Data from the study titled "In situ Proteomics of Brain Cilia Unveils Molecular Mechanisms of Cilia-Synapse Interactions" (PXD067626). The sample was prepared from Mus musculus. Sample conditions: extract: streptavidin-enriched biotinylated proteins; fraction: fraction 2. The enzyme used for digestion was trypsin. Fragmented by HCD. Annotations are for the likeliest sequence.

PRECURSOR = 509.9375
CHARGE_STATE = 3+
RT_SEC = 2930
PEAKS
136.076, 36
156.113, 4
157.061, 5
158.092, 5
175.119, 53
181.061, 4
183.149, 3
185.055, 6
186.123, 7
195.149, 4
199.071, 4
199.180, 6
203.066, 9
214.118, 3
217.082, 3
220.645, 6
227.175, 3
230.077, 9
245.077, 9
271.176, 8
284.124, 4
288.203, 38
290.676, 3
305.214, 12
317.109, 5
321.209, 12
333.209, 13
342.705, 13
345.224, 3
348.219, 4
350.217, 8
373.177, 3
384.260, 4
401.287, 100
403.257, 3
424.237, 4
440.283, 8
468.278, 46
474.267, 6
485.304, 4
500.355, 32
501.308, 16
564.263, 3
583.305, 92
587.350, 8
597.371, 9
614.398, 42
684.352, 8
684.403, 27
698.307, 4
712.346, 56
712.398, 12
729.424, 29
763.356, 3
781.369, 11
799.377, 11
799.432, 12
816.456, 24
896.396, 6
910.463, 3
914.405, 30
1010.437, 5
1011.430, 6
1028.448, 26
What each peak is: 175.119 -> y1; 288.203 -> y2; 401.287 -> y3; 500.355 -> y4; 614.398 -> y5; 729.424 -> y6; 816.456 -> y7; 468.278 -> b1; 583.305 -> b2; 712.346 -> b3; 799.377 -> b4; 914.405 -> b5; 1028.448 -> b6; 158.092 -> y1-NH3; 271.176 -> y2-NH3; 384.260 -> y3-NH3; 597.371 -> y5-NH3; 712.398 -> y6-NH3; 799.432 -> y7-NH3; 781.369 -> b4-H2O; 896.396 -> b5-H2O; 1010.437 -> b6-H2O; 1011.430 -> b6-NH3; 440.283 -> a1; 684.352 -> a3; 185.055 -> int SD-H2O; 186.123 -> int NV-CO; 199.071 -> int ES-H2O; 199.180 -> int LI-CO; 203.066 -> int SD; 214.118 -> int NV; 217.082 -> int ES; 227.175 -> int LI; 230.077 -> int DN; 245.077 -> int DE; 317.109 -> int SDN; 136.076 -> immonium Y; 305.214 -> tag ion
Putative peptide: (+304.21)-YDESDNVLIR, firm
Modified residues: a TMTpro tag on the N-terminus
Molecular formula: C60[13C]7H107N15[15N]2O23
Intensity explained: 82%
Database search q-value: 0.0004
Protein: Mitochondrial import inner membrane translocase subunit TIM44 (Timm44, O35857)
Protein positions: 265-274
Organism: Mus musculus
Neutral mass: 1526.791 Da
Residues whose order the peaks leave open: none